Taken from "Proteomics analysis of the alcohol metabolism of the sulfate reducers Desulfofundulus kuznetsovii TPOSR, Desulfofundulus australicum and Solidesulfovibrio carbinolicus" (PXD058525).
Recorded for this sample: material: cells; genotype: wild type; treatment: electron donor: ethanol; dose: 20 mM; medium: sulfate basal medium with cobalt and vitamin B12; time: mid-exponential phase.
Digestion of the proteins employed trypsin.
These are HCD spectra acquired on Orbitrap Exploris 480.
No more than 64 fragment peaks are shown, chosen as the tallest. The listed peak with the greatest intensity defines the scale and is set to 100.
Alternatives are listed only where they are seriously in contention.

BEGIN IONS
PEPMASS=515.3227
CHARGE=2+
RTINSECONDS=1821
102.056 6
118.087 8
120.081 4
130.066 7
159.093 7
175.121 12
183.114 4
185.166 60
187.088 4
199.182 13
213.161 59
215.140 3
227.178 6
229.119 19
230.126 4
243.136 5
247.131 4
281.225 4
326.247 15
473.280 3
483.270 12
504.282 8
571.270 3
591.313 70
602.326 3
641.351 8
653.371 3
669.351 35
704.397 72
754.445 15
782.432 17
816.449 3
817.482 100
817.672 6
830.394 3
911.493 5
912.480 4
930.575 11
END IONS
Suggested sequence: VLLLSSLER
P(correct): 99%
Formula: C46H84N12O14
Monoisotopic mass: 1028.6230 Da
Mass error: +7.6 ppm
Protein: Response regulator (C3Y92_03240, A0A4P6HMI4)
Order taken from the database: S6-E8
Ion assignments: 102.056 [Imm-E], 175.121 [y1], 185.166 [a2], 199.182 [LL-CO internal], 213.161 [b2], 215.140 [LE-CO internal], 227.178 [LL internal], 243.136 [LE internal], 326.247 [b3], 504.282 [y4], 591.313 [y5], 704.397 [y6], 817.482 [y7], 930.575 [y8]